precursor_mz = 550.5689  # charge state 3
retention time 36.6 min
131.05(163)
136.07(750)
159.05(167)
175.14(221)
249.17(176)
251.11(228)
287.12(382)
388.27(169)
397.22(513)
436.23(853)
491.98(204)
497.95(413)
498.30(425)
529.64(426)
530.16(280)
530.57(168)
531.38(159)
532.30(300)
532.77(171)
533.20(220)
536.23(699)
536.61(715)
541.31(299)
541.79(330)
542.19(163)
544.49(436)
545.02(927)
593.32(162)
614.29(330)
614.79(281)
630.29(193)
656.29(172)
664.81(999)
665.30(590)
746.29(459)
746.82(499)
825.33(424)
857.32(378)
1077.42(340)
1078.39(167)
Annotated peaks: a1 131.05, immonium Y 136.07, b1 159.05, y1 175.14, y5 2+ 287.12, y7-H2O 2+ 388.27, y7 2+ 397.22, y4 436.23, y12 3+ 498.30, b8-H2O 2+ 530.16, y9 2+ 532.77, prec-H2O 3+ 544.49, y10 2+ 614.29, y6 630.29, y11-NH3 2+ or y11-H2O 2+ 656.29, y11 2+ 664.81, y12 2+ 746.82, b6 857.32, b8 1077.42, b8 isotope 1078.39
Top candidate: (carb)-DYTYRDYGHSSSR
Est. probability: 85%
Also possible: something unlisted (15%)
Modified residues: carbamylation on the N-terminus; Theoretical neutral mass: 1648.6866 Da; Error: -1.1 ppm; Backbone bonds with an ion: 9 of 12; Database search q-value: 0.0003; Precursor neutral mass: 1648.685 Da; Residues whose order the peaks leave open: R5-D6

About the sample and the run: Sample source (organism): Homo sapiens. Protease for the digest: trypsin. Fragmentation: HCD; instrument: Orbitrap Fusion Lumos. Fragments were measured at unit resolution, so match them within 0.5 m/z.